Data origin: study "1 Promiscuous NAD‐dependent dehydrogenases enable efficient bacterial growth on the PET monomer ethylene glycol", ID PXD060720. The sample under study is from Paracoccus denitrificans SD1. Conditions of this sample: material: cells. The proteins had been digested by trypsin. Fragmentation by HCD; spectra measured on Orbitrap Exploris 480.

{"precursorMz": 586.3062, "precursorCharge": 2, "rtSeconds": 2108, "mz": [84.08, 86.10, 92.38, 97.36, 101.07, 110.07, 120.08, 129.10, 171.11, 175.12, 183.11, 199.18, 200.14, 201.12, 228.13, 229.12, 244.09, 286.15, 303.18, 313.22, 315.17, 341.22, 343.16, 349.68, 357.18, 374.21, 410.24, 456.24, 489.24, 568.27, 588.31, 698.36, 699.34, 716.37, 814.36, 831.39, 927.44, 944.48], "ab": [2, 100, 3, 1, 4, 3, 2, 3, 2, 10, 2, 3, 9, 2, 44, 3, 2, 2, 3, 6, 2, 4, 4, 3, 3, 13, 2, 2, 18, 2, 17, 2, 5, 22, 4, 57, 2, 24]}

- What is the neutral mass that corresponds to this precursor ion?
  1170.598 Da, calculated as (m/z − 1.00728) × 2.

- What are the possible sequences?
  GGIIDQVDAQR [0.99]

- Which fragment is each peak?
  86.10 (imm. L/I), 101.07 (imm. Q), 171.11 (int(GI)), 175.12 (y1), 200.14 (a3), 201.12 (int(ID-28)), 228.13 (b3), 229.12 (int(ID)), 244.09 (int(DQ)), 286.15 (y2-17), 303.18 (y2), 313.22 (a4), 341.22 (b4), 343.16 (int(DQV)), 349.68 (y6-18^2), 357.18 (int(IDQ)), 374.21 (y3), 456.24 (b5), 489.24 (y4), 588.31 (y5), 698.36 (y6-18), 699.34 (y6-17), 716.37 (y6), 814.36 (y7-17), 831.39 (y7), 944.48 (y8)